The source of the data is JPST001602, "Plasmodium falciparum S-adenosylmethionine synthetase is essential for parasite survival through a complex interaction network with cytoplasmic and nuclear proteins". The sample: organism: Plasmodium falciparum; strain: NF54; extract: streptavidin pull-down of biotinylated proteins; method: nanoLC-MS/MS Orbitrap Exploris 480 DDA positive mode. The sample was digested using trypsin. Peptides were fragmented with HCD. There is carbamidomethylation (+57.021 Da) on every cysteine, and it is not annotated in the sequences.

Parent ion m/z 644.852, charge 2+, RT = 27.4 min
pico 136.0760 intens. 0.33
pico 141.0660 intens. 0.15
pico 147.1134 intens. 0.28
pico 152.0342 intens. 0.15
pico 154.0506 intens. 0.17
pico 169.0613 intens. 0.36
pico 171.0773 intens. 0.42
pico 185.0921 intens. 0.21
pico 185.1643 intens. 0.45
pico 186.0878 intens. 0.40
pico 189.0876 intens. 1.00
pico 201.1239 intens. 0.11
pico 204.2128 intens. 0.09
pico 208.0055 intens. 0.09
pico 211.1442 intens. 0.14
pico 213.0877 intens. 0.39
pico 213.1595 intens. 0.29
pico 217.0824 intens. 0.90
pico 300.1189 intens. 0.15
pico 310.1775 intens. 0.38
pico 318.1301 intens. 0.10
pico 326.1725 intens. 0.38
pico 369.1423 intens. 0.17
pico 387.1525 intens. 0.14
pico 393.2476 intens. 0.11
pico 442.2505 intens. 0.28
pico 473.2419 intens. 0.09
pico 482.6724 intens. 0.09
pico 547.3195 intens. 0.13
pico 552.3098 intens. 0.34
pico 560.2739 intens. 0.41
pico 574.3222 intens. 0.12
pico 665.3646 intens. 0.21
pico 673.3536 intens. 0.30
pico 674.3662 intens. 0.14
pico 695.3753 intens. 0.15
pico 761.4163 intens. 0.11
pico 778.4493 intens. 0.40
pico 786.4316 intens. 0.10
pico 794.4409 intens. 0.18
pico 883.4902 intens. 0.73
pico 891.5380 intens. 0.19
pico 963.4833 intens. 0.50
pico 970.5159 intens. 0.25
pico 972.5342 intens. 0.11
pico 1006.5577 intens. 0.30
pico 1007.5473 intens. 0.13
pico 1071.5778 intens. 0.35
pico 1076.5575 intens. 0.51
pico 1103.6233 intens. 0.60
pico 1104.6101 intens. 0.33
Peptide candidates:
1) GQPDIIQQVYK | confident
Modified residues: none; Monoisotopic mass: 1287.6823 Da; Intensity explained: 31%; Cleavages seen: 7 of 10; Neutral mass: 1287.689 Da; Termini: one end was not made by the enzyme
Peaks accounted for:
pico 136.0760 intens. 0.33 <imm. Y>
pico 141.0660 intens. 0.15 <?>
pico 147.1134 intens. 0.28 <y1>
pico 152.0342 intens. 0.15 <?>
pico 154.0506 intens. 0.17 <?>
pico 169.0613 intens. 0.36 <b2-NH3>
pico 171.0773 intens. 0.42 <?>
pico 185.0921 intens. 0.21 <?>
pico 185.1643 intens. 0.45 <?>
pico 186.0878 intens. 0.40 <b2>
pico 189.0876 intens. 1.00 <?>
pico 201.1239 intens. 0.11 <?>
pico 204.2128 intens. 0.09 <?>
pico 208.0055 intens. 0.09 <?>
pico 211.1442 intens. 0.14 <?>
pico 213.0877 intens. 0.39 <?>
pico 213.1595 intens. 0.29 <?>
pico 217.0824 intens. 0.90 <?>
pico 300.1189 intens. 0.15 <?>
pico 310.1775 intens. 0.38 <y2>
pico 318.1301 intens. 0.10 <?>
pico 326.1725 intens. 0.38 <internal PDI>
pico 369.1423 intens. 0.17 <?>
pico 387.1525 intens. 0.14 <?>
pico 393.2476 intens. 0.11 <?>
pico 442.2505 intens. 0.28 <?>
pico 473.2419 intens. 0.09 <?>
pico 482.6724 intens. 0.09 <?>
pico 547.3195 intens. 0.13 <?>
pico 552.3098 intens. 0.34 <y9++>
pico 560.2739 intens. 0.41 <?>
pico 574.3222 intens. 0.12 <?>
pico 665.3646 intens. 0.21 <y5>
pico 673.3536 intens. 0.30 <?>
pico 674.3662 intens. 0.14 <?>
pico 695.3753 intens. 0.15 <internal PDIIQQ>
pico 761.4163 intens. 0.11 <y6-NH3>
pico 778.4493 intens. 0.40 <y6>
pico 786.4316 intens. 0.10 <?>
pico 794.4409 intens. 0.18 <?>
pico 883.4902 intens. 0.73 <?>
pico 891.5380 intens. 0.19 <y7>
pico 963.4833 intens. 0.50 <?>
pico 970.5159 intens. 0.25 <?>
pico 972.5342 intens. 0.11 <?>
pico 1006.5577 intens. 0.30 <y8>
pico 1007.5473 intens. 0.13 <?>
pico 1071.5778 intens. 0.35 <?>
pico 1076.5575 intens. 0.51 <?>
pico 1103.6233 intens. 0.60 <y9>
pico 1104.6101 intens. 0.33 <?>